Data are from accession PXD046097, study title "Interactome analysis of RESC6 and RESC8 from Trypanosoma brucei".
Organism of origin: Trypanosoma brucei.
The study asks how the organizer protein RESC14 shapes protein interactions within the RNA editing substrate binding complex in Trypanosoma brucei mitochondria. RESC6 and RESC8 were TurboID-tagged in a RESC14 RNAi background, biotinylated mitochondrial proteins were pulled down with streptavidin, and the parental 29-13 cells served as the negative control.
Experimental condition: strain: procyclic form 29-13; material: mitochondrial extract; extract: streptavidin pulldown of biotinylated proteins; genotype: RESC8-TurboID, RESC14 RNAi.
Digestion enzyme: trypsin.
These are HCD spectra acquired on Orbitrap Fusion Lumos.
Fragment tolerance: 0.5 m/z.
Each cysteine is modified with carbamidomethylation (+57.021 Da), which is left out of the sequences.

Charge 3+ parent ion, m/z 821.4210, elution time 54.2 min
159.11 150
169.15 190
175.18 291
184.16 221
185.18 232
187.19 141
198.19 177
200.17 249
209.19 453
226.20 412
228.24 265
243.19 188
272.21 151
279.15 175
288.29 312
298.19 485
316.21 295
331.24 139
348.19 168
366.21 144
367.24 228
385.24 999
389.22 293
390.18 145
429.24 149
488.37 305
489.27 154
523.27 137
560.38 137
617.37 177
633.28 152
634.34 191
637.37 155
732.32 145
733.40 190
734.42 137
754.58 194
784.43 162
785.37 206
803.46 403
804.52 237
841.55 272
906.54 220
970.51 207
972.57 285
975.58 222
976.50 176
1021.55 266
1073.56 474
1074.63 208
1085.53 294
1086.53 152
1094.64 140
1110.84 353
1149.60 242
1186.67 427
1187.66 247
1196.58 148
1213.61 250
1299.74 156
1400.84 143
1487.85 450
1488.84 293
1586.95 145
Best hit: NKPSSYAQVSTILTMSHEVVDR
P(correct): 0.99
Other candidates: none
PTMs: none
Molecular formula: C105H172N30O36S
Precursor mass error: +5.7 ppm
Intensity explained: 38%
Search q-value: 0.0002
Protein match: Paraflagellar rod component (Tb11.01.3000, Q383F7)
Location: 10-31
Organism: Trypanosoma brucei
Precursor neutral mass: 2461.241 Da
Residues the ladder does not order: N1-K2, P3-Q8, V20-D21
Peak annotations:
y9	1073.56
y13	1487.85
y10	1186.67
b2-NH3	226.20
y20²⁺	1110.84
y4	488.37
y13 isotope	1488.84
y3	389.22
y1	175.18
y8	972.57
y7	841.55
y10 isotope	1187.66
b9	975.58
y9 isotope	1074.63
y6	754.58
b2	243.19
y5	617.37
b9 isotope	976.50
y11	1299.74
y2-H2O	272.21
y14	1586.95
y12	1400.84